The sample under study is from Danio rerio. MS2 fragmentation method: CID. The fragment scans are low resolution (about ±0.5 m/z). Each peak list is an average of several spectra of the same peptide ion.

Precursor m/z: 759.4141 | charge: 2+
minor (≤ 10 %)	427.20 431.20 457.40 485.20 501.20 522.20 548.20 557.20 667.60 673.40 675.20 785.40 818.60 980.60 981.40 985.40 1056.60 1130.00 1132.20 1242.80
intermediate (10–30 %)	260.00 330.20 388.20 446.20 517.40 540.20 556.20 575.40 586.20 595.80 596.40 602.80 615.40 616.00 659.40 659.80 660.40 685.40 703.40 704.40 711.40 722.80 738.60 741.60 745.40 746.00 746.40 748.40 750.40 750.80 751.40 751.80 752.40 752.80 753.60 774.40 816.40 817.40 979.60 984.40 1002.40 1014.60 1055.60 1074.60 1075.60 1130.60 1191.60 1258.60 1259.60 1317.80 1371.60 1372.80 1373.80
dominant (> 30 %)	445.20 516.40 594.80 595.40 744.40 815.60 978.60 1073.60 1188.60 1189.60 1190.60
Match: SLEPIYAEVAGQLK, probability 99%
Matched intensity: 57%
Bonds covered: 11 of 13
Residues the ladder does not order: S1-L2, P4-I5
Peaks accounted for: 388.20 = y(3)+; 445.20 = y(4)+; 516.40 = y(5)+; 615.40 = y(6)+; 744.40 = y(7)+; 815.60 = y(8)+; 978.60 = y(9)+; 1188.60 = y(11)+; 594.80 = y(11)++; 1317.80 = y(12)+; 659.40 = y(12)++; 330.20 = b(3)+; 540.20 = b(5)+; 703.40 = b(6)+; 774.40 = b(7)+; 1002.40 = b(9)+; 1073.60 = b(10)+; 1130.60 = b(11)+; 1258.60 = b(12)+; 1371.60 = b(13)+; 522.20 = b(5)-H2O+; 685.40 = b(6)-H2O+; 1055.60 = b(10)-H2O+; 750.40 = p-H2O++; 446.20 = y(4)+ isotope; 517.40 = y(5)+ isotope; 704.40 = b(6)+ isotope; 745.40 = y(7)+ isotope; 816.40 = y(8)+ isotope; 979.60 = y(9)+ isotope; 1056.60 = b(10)-H2O+ isotope; 1074.60 = b(10)+ isotope; 1189.60 = y(11)+ isotope; 1259.60 = b(12)+ isotope